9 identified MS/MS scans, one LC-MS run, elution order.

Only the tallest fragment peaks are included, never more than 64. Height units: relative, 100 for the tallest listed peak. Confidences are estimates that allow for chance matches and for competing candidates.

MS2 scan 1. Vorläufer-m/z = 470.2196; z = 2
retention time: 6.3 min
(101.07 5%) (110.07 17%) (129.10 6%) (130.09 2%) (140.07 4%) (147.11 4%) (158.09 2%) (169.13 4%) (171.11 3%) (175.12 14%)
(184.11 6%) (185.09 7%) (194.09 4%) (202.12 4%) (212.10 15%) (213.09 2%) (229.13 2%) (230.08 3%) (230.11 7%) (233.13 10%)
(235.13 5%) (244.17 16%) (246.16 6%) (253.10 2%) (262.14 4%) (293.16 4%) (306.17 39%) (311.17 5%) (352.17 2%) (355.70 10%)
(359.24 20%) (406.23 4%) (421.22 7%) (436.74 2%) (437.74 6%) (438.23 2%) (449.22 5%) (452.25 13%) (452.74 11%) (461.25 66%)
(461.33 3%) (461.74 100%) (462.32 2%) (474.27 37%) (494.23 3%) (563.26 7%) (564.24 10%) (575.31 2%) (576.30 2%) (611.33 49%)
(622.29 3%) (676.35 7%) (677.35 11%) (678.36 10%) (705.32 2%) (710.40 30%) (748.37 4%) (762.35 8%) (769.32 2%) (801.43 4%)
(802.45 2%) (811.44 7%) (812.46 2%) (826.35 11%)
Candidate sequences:
1. LGM[Oxidation]QTMDK: fairly confident, 90%
Mass error: +4.8 ppm
Explained intensity: 8%
Marked peaks: 147.11 y1+ +K; 262.14 y2+ +D; 494.23 y4+ +TM; 622.29 y5+ +Q; 769.32 y6+ +M[Oxidation]; 826.35 y7+ +G; 171.11 b2+ +LG; 129.10 y1-H2O+; 130.09 y1-NH3+; 705.32 y6-CH4SO+; 762.35 y7-CH4SO+; 101.07 Imm-Q

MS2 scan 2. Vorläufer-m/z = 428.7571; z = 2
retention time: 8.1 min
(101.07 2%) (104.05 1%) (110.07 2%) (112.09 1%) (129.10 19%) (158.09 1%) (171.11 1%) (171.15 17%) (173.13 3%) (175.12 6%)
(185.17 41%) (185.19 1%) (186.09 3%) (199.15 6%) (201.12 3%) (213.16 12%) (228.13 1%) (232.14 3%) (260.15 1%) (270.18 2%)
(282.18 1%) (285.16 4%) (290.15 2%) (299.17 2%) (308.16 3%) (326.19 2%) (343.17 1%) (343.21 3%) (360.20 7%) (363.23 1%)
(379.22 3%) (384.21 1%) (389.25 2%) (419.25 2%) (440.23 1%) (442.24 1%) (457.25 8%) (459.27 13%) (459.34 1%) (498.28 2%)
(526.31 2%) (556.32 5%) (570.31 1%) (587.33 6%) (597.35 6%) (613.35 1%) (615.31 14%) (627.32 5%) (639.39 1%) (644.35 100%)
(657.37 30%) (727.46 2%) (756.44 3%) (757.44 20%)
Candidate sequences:
1. VLGQVQGR: confident, 99%
Mass error: +8.2 ppm
Explained intensity: 60%
Marked peaks: 175.12 y1+ +R; 232.14 y2+ +G; 360.20 y3+ +Q; 459.27 y4+ +V; 587.33 y5+ +Q; 644.35 y6+ +G; 757.44 y7+ +L; 379.22 y7++; 213.16 b2+ +VL; 270.18 b3+ +G; 158.09 y1-NH3+; 442.24 y4-NH3+; 627.32 y6-NH3+; 185.17 a2+; 171.11 int. LG; 186.09 int. GQ; 228.13 int. QV; 299.17 int. LGQ; 101.07 Imm-Q; 112.09 Imm-R-NH3
Looks chimeric with: VVTVNPAR (2+), giving 199.15 b2+; 343.21 y3+; 457.25 y4+; 556.32 y5+; 657.37 y6+; 756.44 y7+

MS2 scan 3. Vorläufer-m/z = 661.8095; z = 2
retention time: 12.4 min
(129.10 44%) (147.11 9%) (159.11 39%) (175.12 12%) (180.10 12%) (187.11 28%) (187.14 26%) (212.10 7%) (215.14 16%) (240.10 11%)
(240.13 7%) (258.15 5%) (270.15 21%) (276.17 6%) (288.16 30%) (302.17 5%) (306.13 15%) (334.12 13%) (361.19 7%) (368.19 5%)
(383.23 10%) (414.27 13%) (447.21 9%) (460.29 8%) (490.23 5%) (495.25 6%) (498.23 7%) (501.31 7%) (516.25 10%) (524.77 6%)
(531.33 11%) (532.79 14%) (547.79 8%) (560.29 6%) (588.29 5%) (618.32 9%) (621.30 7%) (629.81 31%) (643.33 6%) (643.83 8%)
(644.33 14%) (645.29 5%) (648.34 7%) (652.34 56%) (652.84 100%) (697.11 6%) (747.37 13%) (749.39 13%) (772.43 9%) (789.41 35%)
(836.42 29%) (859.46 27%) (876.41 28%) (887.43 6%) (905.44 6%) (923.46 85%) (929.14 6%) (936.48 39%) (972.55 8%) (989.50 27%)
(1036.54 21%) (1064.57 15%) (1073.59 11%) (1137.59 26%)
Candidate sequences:
1. M[Oxidation]WLEEKEGER: fairly confident, 90%
Mass error: +5.4 ppm
Explained intensity: 17%
Marked peaks: 175.12 y1+ +R; 361.19 y3+ +GE; 490.23 y4+ +E; 618.32 y5+ +K; 747.37 y6+ +E; 876.41 y7+ +E; 989.50 y8+ +L; 495.25 y8++; 588.29 y9++ +W; 334.12 b2+ +M[Oxidation]W; 447.21 b3+ +L; 306.13 a2+; 629.81 precursor-CH4SO++
Looks chimeric with: SVTLSSTM[Oxidation]SPAVK (2+), giving 147.11 y1+; 187.11 b2+; 288.16 b3+; 414.27 y4+; 648.34 y6+; 749.39 y7+; 836.42 y8+; 923.46 y9+; 1036.54 y10+; 1137.59 y11+

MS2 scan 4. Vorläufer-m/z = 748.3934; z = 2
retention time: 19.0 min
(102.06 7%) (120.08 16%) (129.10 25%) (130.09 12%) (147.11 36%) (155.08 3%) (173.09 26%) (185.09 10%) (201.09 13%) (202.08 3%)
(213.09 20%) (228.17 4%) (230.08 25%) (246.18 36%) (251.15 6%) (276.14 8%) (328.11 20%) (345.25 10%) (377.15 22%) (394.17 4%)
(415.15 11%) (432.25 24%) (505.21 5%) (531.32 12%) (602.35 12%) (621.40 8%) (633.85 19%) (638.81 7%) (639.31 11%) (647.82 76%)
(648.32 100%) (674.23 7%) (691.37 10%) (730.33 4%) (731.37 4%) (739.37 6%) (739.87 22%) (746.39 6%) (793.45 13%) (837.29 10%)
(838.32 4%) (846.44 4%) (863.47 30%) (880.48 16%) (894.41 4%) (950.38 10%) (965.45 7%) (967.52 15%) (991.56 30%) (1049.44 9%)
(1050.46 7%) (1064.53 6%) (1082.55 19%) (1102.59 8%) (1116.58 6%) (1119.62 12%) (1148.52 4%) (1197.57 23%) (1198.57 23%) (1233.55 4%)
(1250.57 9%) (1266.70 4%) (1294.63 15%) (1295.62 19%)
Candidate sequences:
1. NDFQKNFAVGEVK: fairly confident, 90%
Mass error: +17.1 ppm
Explained intensity: 41%
Marked peaks: 147.11 y1+ +K; 246.18 y2+ +V; 432.25 y4+ +GE; 531.32 y5+ +V; 602.35 y6+ +A; 863.47 y8+ +NF; 991.56 y9+ +K; 1119.62 y10+ +Q; 1266.70 y11+ +F; 633.85 y11++; 691.37 y12++ +D; 230.08 b2+ +ND; 377.15 b3+ +F; 505.21 b4+ +Q; 894.41 b7+ +KNF; 965.45 b8+ +A; 1064.53 b9+ +V; 129.10 y1-H2O+; 130.09 y1-NH3+; 228.17 y2-H2O+; 846.44 y8-NH3+; 1102.59 y10-NH3+; 730.33 b6-NH3+; 202.08 a2+; 739.87 precursor-NH3++; 102.06 Imm-E; 120.08 Imm-F

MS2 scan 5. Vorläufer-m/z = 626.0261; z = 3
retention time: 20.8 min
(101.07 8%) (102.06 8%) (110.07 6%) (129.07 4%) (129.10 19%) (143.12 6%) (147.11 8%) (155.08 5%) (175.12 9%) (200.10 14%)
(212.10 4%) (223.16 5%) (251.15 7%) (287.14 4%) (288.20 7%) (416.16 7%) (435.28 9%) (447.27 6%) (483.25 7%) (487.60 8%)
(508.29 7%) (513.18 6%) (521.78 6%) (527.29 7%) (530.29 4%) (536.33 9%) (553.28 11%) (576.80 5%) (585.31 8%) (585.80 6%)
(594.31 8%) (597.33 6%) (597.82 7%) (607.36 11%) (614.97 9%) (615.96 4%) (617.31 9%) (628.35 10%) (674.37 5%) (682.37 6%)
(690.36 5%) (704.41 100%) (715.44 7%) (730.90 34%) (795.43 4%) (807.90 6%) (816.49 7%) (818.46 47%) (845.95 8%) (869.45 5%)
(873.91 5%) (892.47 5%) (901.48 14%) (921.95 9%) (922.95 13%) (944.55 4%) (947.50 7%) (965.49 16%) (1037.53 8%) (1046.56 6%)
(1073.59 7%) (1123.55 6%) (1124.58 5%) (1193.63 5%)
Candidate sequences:
1. EKHIPVVEQTDAGLLVK: fairly confident, 90%
Mass error: +5.3 ppm
Explained intensity: 30%
Marked peaks: 147.11 y1+ +K; 715.44 y7+; 816.49 y8+ +T; 944.55 y9+ +Q; 1073.59 y10+ +E; 508.29 b4+; 704.41 b6+ +PV; 129.10 y1-H2O+; 102.06 a1+; 447.27 int. HIPV; 101.07 Imm-Q; 110.07 Imm-H
Looks chimeric with: GAGTM[Oxidation]NPATFLR (2+), giving 129.07 b2+; 175.12 y1+; 287.14 b4+; 288.20 y2+; 536.33 y4+; 607.36 y5+; 818.46 y7+; 965.49 y8+

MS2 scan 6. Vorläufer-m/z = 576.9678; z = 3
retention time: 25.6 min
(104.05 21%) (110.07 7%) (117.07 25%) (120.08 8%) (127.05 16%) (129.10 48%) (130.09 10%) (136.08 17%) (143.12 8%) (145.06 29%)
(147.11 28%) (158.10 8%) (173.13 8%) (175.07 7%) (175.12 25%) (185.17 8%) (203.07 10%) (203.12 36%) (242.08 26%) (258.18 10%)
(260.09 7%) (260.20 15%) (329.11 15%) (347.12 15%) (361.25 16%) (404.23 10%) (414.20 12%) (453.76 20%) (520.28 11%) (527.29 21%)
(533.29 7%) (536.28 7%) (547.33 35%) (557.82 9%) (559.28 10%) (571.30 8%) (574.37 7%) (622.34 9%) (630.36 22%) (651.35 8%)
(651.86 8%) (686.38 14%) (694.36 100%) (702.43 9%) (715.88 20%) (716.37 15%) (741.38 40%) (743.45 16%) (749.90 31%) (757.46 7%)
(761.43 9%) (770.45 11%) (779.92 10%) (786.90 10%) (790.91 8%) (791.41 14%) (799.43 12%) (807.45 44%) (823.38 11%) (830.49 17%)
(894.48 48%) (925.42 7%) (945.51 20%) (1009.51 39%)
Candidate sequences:
1. MVSSFRDVYELARR: fairly confident, 90%
Mass error: +2.2 ppm
Explained intensity: 28%
Marked peaks: 175.12 y1+ +R; 258.18 y4++ +LAR; 807.45 y6+ +YE; 404.23 y6++; 453.76 y7++ +V; 749.90 y12++; 799.43 y13++ +V; 533.29 y13+++; 823.38 b7+; 741.38 y12-NH3++; 790.91 y13-NH3++; 203.12 a2+; 104.05 Imm-M; 120.08 Imm-F; 136.08 Imm-Y; 791.41 y13-NH3++ iso1
Looks chimeric with: GSDSIM[Oxidation]WTLK (2+), giving 145.06 b2+; 147.11 y1+; 260.09 b3+; 260.20 y2+; 347.12 b4+; 547.33 y4+; 694.36 y5+; 894.48 y7+; 1009.51 y8+

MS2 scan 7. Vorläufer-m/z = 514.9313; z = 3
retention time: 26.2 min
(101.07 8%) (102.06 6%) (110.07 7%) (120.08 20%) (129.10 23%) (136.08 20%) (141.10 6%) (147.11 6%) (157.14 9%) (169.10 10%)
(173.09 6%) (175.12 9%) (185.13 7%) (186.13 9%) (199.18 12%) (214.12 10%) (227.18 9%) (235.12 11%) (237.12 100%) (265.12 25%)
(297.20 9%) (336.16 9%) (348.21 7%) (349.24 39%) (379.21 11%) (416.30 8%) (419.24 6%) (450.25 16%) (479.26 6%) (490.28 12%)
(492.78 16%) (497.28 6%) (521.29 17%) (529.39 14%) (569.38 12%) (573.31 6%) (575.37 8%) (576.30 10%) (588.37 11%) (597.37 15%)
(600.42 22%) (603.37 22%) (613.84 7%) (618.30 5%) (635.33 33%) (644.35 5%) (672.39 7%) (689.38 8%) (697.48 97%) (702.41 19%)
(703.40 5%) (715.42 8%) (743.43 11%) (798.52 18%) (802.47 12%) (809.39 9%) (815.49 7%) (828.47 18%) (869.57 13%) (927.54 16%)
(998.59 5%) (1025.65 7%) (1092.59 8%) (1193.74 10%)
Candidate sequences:
1. FKEGFEAVNAAFGR: fairly confident, 90%
Mass error: +6.1 ppm
Explained intensity: 14%
Marked peaks: 175.12 y1+ +R; 379.21 y3+ +FG; 450.25 y4+ +A; 521.29 y5+ +A; 635.33 y6+ +N; 809.39 b7+; 618.30 y6-NH3+; 102.06 Imm-E; 120.08 Imm-F
Looks chimeric with: TYAIAPHIPAGVATPAILRK (4+), giving 147.11 y1+; 265.12 b2+; 336.16 b3+; 416.30 y3+; 529.39 y4+; 600.42 y5+; 697.48 y6+; 798.52 y7+; 869.57 y8+; 1025.65 y10+; 1092.59 b11+; 1193.74 y12+

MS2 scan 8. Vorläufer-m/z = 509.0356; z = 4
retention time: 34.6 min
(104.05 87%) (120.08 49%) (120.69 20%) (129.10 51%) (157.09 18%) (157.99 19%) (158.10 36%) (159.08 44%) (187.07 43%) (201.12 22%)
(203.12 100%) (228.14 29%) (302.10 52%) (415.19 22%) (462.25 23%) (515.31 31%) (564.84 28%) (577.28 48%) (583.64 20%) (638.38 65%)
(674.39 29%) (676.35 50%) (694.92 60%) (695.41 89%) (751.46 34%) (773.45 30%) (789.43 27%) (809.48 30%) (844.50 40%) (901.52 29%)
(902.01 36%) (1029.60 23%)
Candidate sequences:
1. MVDADILFVKQVEEKIR: confident, 99%
Mass error: +5.2 ppm
Explained intensity: 65%
Marked peaks: 674.39 y5+; 773.45 y6+ +V; 901.52 y7+ +Q; 1029.60 y8+ +K; 515.31 y8++; 564.84 y9++ +V; 638.38 y10++ +F; 694.92 y11++ +L; 751.46 y12++ +I; 844.50 y14++ +AD; 902.01 y15++ +D; 203.12 a2+; 159.08 int. DA-CO; 187.07 int. DA; 228.14 int. QV; 302.10 int. DAD; 415.19 int. DADI; 104.05 Imm-M; 120.08 Imm-F

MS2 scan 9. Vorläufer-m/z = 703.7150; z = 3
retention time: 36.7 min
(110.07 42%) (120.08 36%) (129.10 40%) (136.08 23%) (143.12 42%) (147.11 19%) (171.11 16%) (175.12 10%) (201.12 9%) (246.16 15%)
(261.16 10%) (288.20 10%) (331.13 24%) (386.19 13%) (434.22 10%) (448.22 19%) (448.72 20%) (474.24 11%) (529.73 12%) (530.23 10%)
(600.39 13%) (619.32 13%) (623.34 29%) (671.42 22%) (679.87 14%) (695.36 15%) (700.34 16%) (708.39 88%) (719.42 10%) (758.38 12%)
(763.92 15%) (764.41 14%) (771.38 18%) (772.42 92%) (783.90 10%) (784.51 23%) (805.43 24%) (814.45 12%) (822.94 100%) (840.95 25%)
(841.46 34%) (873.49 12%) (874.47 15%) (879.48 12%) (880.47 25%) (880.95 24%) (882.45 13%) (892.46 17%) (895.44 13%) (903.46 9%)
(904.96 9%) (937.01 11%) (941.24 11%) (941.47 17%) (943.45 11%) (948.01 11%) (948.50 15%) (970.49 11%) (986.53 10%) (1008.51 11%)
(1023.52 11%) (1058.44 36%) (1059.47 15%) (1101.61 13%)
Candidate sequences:
1. GLSGKDAEHILDEIGITVNK: fairly confident, 90%
Mass error: +5.6 ppm
Explained intensity: 20%
Marked peaks: 147.11 y1+ +K; 261.16 y2+ +N; 873.49 y8+; 1101.61 y10+ +LD; 171.11 b2+ +GL; 758.38 b8+; 895.44 b9+ +H; 448.22 b9++; 1008.51 b10+ +I; 129.10 y1-H2O+; 143.12 a2+; 110.07 Imm-H; 448.72 b9++ iso1

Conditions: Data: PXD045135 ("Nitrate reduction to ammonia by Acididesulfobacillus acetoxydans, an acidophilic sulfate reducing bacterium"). The biological material was derived from Acididesulfobacillus acetoxydans. Experimental condition: strain: DSM 29876; material: cells; medium: anoxic basal medium with glycerol and yeast extract; time: mid-exponential phase; treatment: nitrate as electron acceptor (20 mM nitrate). Proteins were proteolysed with trypsin. The instrument in this experiment was Orbitrap Exploris 480; ions were fragmented by HCD.